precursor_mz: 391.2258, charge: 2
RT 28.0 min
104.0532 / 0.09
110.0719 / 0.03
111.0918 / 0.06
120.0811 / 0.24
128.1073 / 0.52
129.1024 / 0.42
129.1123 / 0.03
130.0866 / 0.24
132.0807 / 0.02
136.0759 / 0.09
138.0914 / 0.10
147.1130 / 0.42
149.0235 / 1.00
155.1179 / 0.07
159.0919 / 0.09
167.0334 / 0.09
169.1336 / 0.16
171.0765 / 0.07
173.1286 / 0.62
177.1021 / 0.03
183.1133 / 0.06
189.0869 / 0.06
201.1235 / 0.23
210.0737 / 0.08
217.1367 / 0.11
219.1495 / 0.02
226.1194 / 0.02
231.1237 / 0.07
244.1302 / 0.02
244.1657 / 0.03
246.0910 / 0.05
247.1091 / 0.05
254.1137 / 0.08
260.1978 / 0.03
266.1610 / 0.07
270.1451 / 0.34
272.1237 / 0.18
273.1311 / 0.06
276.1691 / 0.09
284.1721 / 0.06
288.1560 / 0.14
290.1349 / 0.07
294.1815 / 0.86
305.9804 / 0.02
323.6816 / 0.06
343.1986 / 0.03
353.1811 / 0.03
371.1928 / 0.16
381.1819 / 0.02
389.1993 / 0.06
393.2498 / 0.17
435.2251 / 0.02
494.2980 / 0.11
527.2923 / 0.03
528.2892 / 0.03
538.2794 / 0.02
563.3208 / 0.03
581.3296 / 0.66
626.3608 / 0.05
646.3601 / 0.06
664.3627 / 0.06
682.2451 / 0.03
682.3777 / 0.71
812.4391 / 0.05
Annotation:
120.0811 → imm F
129.1024 → y1-H2O
130.0866 → y1-NH3
147.1130 → y1
171.0765 → TS-H2O internal
173.1286 → a2
183.1133 → b2-H2O
189.0869 → TS internal
201.1235 → b2
270.1451 → b3-H2O
272.1237 → TST-H2O internal
276.1691 → y2-H2O
288.1560 → b3
290.1349 → TST internal
294.1815 → y2
371.1928 → b4-H2O
389.1993 → b4
393.2498 → y3
435.2251 → STVF internal
494.2980 → y4
563.3208 → y5-H2O
581.3296 → y5
664.3627 → y6-H2O
682.3777 → y6
ID: VTSTVFK
P(correct): 99%
Error: -1.4 ppm
Matched intensity: 63%
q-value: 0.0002
Residues the ladder does not order: none

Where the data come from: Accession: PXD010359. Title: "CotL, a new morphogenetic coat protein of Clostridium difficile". Sample organism: Clostridioides difficile 630. The study characterises CotL, a spore coat protein of Clostridioides difficile needed for assembly of the spore coat and exosporium. Shotgun proteomics of purified spores was used to identify spore proteins. Only one run, from strain 630 spores, is deposited here. Experimental condition: strain: 630; material: spores; extract: total spore proteins, urea 8 M. Proteins were subjected to digestion with trypsin. Spectra were acquired by HCD fragmentation; the instrument was Q Exactive HF.